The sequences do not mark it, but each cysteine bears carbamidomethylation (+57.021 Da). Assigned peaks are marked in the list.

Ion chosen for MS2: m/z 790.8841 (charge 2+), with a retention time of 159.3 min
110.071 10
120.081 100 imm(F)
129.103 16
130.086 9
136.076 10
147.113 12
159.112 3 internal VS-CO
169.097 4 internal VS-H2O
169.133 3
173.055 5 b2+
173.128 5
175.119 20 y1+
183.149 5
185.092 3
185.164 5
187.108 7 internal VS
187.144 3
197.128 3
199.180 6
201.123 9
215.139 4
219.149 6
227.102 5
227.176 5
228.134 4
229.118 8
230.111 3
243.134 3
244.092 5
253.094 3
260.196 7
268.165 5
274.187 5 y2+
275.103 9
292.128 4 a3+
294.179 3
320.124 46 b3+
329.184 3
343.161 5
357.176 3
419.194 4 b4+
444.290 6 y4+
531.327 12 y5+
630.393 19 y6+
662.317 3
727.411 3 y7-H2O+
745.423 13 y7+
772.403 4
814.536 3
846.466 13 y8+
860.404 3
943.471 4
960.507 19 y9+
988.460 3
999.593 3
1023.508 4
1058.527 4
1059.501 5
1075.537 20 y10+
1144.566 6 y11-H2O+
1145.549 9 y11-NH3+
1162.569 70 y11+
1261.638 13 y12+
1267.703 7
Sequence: DGFVSDNTDVSGLVR (very high)
Calculated monoisotopic mass: 1579.7478 Da
Precursor error: +3.7 ppm
Explained intensity: 64%
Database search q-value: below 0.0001
Species: Danio rerio
Neutral mass: 1579.754 Da
Order taken from the database: D1-G2, G12-L13

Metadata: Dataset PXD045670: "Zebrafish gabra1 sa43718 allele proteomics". The sample is from Danio rerio. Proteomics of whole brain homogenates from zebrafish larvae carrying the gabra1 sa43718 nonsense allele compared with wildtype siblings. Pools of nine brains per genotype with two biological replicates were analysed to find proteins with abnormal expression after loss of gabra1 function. Experimental condition: material: whole brain homogenate. Digestion protease: trypsin. For these measurements the instrument was Q Exactive.